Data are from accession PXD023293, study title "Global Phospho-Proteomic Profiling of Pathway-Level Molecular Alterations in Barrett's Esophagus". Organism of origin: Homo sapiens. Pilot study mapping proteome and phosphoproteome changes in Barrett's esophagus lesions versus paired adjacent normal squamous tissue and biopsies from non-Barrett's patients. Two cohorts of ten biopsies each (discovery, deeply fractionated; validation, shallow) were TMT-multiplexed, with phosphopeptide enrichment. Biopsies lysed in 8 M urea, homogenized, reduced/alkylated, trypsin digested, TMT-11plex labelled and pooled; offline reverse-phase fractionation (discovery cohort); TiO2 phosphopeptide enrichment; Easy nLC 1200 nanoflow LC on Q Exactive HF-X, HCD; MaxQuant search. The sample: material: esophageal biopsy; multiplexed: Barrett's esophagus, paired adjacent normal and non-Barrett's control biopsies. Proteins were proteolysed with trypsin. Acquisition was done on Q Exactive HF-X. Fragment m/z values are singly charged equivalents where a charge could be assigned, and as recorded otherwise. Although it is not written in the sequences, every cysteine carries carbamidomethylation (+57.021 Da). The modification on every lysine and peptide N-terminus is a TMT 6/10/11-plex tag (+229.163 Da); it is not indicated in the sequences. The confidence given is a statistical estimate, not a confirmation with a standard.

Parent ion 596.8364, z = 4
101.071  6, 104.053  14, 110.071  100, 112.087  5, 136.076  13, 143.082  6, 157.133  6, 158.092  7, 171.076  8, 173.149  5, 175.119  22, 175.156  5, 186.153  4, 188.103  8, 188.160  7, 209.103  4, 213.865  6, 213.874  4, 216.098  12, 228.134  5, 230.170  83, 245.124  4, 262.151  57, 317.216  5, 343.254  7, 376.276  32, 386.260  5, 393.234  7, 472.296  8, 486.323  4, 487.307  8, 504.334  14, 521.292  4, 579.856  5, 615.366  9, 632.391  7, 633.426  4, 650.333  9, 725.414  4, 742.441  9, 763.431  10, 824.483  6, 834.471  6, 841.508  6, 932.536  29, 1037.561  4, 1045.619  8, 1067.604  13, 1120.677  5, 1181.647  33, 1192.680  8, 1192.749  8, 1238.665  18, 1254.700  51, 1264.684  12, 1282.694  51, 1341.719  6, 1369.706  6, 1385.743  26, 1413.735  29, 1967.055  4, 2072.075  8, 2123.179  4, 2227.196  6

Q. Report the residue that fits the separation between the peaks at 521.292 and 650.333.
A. Spacing 129.041 -> glutamate (E), residue mass 129.043.

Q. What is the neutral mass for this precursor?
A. 2383.316 Da = 4 × (m/z − 1.00728).

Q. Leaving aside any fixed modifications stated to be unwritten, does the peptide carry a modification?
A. No, nothing to report.

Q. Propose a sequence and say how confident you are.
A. YQELKQECIKDSR
Certainty: almost certain, 99%
Competing matches: none

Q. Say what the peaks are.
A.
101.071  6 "imm(Q)", 104.053  14 "?", 110.071  100 "?", 112.087  5 "imm(R-NH3)", 136.076  13 "imm(Y)", 143.082  6 "?", 157.133  6 "?", 158.092  7 "y1-NH3", 171.076  8 "?", 173.149  5 "?", 175.119  22 "y1", 175.156  5 "?", 186.153  4 "?", 188.103  8 "?", 188.160  7 "?", 209.103  4 "?", 213.865  6 "?", 213.874  4 "?", 216.098  12 "?", 228.134  5 "?", 230.170  83 "whole tag", 245.124  4 "y2-NH3", 262.151  57 "y2", 317.216  5 "?", 343.254  7 "?", 376.276  32 "?", 386.260  5 "?", 393.234  7 "b1", 472.296  8 "?", 486.323  4 "?", 487.307  8 "?", 504.334  14 "?", 521.292  4 "b2", 579.856  5 "?", 615.366  9 "?", 632.391  7 "?", 633.426  4 "?", 650.333  9 "b3", 725.414  4 "?", 742.441  9 "?", 763.431  10 "?", 824.483  6 "?", 834.471  6 "?", 841.508  6 "?", 932.536  29 "?", 1037.561  4 "?", 1045.619  8 "?", 1067.604  13 "?", 1120.677  5 "b5", 1181.647  33 "?", 1192.680  8 "?", 1192.749  8 "?", 1238.665  18 "?", 1254.700  51 "?", 1264.684  12 "?", 1282.694  51 "?", 1341.719  6 "?", 1369.706  6 "?", 1385.743  26 "?", 1413.735  29 "?", 1967.055  4 "?", 2072.075  8 "?", 2123.179  4 "b11", 2227.196  6 "?"

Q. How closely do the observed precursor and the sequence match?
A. Compared with the calculated m/z (596.8357), the error amounts to +1.1 ppm.

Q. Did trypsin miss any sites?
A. The missed-cleavage count is 2, with no cut after K5 and K10.